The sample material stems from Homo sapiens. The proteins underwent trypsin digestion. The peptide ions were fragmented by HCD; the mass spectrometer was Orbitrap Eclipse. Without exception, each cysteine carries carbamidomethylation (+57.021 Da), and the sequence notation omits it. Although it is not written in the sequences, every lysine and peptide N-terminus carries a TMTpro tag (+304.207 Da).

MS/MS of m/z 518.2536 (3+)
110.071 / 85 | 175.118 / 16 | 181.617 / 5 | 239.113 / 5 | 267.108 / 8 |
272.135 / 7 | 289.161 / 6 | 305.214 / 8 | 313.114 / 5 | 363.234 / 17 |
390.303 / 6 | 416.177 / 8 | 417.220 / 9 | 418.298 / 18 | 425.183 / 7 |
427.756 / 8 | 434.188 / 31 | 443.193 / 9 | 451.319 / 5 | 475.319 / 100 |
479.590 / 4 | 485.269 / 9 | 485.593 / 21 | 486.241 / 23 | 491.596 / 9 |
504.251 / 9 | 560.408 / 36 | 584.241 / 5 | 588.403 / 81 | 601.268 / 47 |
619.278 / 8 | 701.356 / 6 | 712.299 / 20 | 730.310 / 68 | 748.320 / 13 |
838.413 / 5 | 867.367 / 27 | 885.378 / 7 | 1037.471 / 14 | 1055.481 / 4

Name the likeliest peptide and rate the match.
LGIHEDS(ph)QNR
Confidence in the match: 0.99

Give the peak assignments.
175.118 -> y1 | 289.161 -> y2 | 417.220 -> y3 | 418.298 -> b1 | 475.319 -> b2 | 588.403 -> b3 | 363.234 -> b4++ | 427.756 -> b5++ | 485.269 -> b6++ | 272.135 -> y2-NH3 | 486.241 -> y4-H3PO4 | 601.268 -> y5-H3PO4 | 730.310 -> y6-H3PO4 | 867.367 -> y7-H3PO4 | 434.188 -> y7-H3PO4++ | 1037.471 -> y9-H3PO4 | 390.303 -> a1 | 560.408 -> a3 | 485.593 -> p-H3PO4+++ | 239.113 -> internal-HE-CO | 267.108 -> internal-HE | 110.071 -> H immonium | 305.214 -> intact tag

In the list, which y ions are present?
y1, y2 and y3.

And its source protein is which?
Heat shock protein HSP 90-alpha (HSP90AA1, P07900), residues 447 to 456.